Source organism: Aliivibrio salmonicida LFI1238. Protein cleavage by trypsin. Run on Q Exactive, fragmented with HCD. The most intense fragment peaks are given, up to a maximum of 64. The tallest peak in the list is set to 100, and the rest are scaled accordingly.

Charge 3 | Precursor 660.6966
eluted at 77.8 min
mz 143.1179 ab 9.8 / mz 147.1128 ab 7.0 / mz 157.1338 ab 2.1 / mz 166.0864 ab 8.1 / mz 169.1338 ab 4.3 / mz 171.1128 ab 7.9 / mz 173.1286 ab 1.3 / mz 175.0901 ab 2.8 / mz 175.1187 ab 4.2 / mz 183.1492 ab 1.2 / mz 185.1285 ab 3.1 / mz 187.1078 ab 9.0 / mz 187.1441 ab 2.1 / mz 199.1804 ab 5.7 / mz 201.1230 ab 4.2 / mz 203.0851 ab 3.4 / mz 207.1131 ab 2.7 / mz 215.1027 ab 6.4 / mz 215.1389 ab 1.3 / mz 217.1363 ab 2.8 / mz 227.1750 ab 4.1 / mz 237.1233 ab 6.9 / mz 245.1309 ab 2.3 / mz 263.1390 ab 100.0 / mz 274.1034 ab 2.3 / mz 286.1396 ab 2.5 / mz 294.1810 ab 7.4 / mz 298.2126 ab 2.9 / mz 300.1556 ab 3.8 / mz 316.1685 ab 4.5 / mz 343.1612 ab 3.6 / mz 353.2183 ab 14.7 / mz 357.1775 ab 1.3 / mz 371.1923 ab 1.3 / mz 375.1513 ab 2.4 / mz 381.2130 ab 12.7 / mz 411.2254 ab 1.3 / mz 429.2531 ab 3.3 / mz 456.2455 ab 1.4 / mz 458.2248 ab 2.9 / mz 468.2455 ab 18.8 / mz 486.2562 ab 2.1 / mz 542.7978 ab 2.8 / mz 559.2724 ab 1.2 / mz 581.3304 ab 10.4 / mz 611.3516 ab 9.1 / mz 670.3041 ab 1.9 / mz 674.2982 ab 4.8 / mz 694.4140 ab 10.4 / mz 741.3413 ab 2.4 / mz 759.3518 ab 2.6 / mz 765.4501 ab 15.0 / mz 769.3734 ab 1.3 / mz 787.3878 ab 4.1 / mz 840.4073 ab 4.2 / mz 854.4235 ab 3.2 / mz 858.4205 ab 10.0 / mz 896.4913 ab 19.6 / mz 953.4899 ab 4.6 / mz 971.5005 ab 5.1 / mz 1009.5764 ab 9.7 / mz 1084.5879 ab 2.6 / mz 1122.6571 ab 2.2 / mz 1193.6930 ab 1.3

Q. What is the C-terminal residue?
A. Lysine, written K.

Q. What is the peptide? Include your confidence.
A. {"VAETSADLALIMALLSSFK": "very high"}

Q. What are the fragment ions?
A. 147.1128 [y1], 294.1810 [y2], 381.2130 [y3], 468.2455 [y4], 581.3304 [y5], 694.4140 [y6], 765.4501 [y7], 896.4913 [y8], 1009.5764 [y9], 1122.6571 [y10], 1193.6930 [y11], 171.1128 [b2], 300.1556 [b3], 559.2724 [b6], 674.2982 [b7], 787.3878 [b8], 858.4205 [b9], 971.5005 [b10], 1084.5879 [b11], 769.3734 [b8-H2O], 840.4073 [b9-H2O], 953.4899 [b10-H2O], 143.1179 [a2], 157.1338 [internal LA-CO], 173.1286 [internal LS-CO], 175.0901 [internal MA-CO], 185.1285 [internal LA], 199.1804 [internal LI-CO], 201.1230 [internal LS], 203.0851 [internal MA], 217.1363 [internal IM-CO], 227.1750 [internal LI], 245.1309 [internal IM], 274.1034 [internal SAD], 298.2126 [internal LAL], 316.1685 [internal IMA], 371.1923 [internal ADLA], 375.1513 [internal TSAD], 429.2531 [internal ALIM]

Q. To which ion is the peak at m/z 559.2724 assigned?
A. The ion observed at m/z 559.2724 is b6. It represents the first 6 residues (VAETSA), charge 1+.

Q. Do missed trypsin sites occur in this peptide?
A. No missed cleavages.

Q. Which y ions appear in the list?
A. y1, y2, y3, y4, y5, y6, y7, y8, y9, y10 and y11.